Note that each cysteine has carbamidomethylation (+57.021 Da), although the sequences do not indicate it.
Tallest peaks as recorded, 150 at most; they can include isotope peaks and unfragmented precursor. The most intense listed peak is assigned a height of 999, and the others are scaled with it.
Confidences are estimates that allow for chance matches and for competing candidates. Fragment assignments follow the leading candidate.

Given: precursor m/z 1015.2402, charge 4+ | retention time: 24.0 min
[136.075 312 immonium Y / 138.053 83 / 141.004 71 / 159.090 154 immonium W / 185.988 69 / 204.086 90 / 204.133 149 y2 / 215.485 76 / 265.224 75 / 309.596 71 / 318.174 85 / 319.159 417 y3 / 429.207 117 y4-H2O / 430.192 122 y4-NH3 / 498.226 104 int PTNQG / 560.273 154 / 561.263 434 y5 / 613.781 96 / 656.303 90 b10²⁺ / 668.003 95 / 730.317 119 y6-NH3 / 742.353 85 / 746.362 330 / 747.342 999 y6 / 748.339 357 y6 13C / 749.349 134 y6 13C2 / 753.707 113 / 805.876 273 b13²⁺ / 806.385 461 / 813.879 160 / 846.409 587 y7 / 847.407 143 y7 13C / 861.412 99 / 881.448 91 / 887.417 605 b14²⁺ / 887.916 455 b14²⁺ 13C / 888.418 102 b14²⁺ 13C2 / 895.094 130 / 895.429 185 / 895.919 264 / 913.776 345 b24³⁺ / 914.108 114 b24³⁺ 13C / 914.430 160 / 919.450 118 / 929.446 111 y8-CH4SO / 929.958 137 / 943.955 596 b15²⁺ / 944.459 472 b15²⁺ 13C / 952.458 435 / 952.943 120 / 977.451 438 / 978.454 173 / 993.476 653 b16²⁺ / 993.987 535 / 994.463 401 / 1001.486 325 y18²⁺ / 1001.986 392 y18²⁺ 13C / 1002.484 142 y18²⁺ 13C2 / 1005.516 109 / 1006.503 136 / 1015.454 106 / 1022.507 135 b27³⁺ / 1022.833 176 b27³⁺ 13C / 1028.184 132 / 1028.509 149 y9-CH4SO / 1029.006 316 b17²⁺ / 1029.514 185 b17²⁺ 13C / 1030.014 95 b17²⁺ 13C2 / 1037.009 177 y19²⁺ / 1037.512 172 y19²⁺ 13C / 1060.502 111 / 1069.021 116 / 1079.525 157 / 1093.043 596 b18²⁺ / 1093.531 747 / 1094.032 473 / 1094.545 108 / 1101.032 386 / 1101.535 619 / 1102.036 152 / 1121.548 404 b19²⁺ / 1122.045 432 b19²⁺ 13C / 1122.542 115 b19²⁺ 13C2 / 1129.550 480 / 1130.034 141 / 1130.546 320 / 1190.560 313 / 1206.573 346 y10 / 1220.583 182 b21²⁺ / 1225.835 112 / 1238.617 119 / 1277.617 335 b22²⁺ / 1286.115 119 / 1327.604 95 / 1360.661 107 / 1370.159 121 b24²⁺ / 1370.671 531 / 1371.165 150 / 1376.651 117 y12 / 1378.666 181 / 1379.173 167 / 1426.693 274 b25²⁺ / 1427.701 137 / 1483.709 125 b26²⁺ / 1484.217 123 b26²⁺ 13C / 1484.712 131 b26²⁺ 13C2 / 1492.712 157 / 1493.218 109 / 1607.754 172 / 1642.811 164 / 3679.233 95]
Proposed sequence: YRRPMDVYETGIEYIVAQGPTNQGLNVM[+15.9949]VWNQN[+0.9840]GK
Estimated confidence: 95%
Also possible: none found
Elemental formula: C178H273N49O56S2; Theoretical neutral mass: 4056.9462 Da; Error: -3.6 ppm; Bond coverage: 20 of 34; Protein: ADAMTS-like protein 2 (Adamtsl2, Q7TSK7); Position in protein: 286-320; Observed mass: 4056.932 Da; Residues whose order the peaks leave open: Y1-T10, G11-E13, P20-T21, N31-Q32, G34-K35

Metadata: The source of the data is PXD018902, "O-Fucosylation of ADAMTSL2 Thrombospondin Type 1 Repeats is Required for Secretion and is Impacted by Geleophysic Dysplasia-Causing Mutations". Taxon: Mus musculus. Ni-NTA-purified ADAMTSL2-Myc-6xHis denatured in urea, reduced with TCEP, alkylated with iodoacetamide, digested with trypsin or chymotrypsin, ZipTip desalted; nano-LC C18 30 min gradient, Q Exactive positive mode, top-10 HCD data-dependent MS/MS. The sample: strain: HEK293T (expression host); material: purified recombinant ADAMTSL2-Myc-6xHis protein. Proteins were proteolysed with trypsin. These are HCD spectra acquired on Q Exactive.